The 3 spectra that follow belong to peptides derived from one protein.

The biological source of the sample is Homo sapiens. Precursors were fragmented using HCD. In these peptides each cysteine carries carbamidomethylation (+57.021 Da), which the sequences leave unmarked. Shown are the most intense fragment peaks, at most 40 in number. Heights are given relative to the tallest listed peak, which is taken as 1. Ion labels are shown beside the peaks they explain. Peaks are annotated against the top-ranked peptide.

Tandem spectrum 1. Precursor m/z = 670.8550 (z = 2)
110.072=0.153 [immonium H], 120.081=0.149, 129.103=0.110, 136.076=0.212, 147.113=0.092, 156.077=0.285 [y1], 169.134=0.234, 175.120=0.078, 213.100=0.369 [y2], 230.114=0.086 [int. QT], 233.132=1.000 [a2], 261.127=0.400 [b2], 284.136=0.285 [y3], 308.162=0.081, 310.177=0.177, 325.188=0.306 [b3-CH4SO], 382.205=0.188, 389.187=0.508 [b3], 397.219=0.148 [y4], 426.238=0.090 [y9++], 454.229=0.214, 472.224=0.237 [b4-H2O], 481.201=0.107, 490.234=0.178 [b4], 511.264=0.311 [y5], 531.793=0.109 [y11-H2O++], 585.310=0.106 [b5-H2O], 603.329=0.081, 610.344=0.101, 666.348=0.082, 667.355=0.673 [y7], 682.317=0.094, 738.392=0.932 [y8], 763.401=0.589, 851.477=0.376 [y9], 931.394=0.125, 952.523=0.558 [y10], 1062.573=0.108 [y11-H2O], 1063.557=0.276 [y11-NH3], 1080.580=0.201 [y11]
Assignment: M[Oxidation]LQTLAGVNLAGH
Certainty: 99%

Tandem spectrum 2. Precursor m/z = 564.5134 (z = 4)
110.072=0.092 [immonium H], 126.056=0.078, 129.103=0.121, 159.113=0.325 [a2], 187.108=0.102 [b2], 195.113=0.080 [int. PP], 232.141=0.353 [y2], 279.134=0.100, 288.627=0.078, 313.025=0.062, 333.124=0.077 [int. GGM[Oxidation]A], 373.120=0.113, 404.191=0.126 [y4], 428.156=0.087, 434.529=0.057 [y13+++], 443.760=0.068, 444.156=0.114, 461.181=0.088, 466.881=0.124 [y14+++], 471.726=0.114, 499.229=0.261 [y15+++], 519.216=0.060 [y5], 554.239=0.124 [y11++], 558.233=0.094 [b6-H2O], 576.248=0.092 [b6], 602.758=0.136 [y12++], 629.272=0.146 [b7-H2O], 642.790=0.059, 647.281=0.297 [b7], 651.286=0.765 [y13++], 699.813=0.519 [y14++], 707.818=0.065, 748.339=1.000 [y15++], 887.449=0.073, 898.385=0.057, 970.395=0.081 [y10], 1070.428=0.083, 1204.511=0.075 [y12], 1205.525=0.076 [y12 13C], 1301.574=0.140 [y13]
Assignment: SVQGGM[Oxidation]ALPPPPHGHEGADGDGR
Certainty: 99%

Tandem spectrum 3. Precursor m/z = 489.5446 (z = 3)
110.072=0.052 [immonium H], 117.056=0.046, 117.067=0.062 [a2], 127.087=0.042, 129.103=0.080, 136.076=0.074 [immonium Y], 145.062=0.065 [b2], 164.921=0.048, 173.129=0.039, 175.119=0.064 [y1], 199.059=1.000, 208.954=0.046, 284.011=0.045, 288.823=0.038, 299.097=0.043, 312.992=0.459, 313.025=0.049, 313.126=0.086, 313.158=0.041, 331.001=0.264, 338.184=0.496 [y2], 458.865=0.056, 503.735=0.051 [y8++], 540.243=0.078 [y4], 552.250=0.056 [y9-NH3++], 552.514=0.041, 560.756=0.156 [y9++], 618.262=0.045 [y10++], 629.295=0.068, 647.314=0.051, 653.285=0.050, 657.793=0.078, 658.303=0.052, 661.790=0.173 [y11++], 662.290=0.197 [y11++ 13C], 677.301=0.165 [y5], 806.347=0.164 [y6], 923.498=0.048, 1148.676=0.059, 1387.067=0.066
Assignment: GSSDNSIEHSDYR
Certainty: 99%

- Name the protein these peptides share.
  Pre-B-cell leukemia transcription factor 3 (PBX3, P40426).

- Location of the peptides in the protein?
  MLQTLAGVNLAGH (7-19), SVQGGMALPPPPHGHEGADGDGR (20-42), GSSDNSIEHSDYR (141-153).

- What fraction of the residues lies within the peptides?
  Out of 434 residues, 49; that is 11%.